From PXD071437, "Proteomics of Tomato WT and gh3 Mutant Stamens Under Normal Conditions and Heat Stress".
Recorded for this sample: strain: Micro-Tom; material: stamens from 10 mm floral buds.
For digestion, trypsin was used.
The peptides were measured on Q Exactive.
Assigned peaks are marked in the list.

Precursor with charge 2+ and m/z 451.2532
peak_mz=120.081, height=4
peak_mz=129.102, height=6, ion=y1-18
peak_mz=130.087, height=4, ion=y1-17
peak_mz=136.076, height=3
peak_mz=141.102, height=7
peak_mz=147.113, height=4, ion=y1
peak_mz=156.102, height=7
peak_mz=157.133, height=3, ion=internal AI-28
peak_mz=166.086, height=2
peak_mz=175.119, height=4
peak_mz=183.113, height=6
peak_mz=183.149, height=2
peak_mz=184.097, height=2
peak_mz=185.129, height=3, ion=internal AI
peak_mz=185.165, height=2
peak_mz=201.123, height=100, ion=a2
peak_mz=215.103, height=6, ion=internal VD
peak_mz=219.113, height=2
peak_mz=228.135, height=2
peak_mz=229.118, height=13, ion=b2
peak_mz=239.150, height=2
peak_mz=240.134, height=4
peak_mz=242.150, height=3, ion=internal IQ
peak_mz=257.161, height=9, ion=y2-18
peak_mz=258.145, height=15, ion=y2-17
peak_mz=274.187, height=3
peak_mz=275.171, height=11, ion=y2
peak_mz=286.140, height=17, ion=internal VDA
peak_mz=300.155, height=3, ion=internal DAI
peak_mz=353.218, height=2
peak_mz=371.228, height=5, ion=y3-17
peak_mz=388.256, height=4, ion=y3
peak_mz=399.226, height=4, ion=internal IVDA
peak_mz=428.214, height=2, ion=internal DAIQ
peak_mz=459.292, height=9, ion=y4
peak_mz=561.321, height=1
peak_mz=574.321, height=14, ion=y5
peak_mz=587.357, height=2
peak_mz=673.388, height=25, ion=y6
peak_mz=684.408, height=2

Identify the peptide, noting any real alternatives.
1) DIVDAIQK (98%)

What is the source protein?
Uncharacterized protein (LOC101264531, A0A3Q7H6Y1), residues 170 to 177; it is shared, with other genes numbering 1.

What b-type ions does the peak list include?
b2.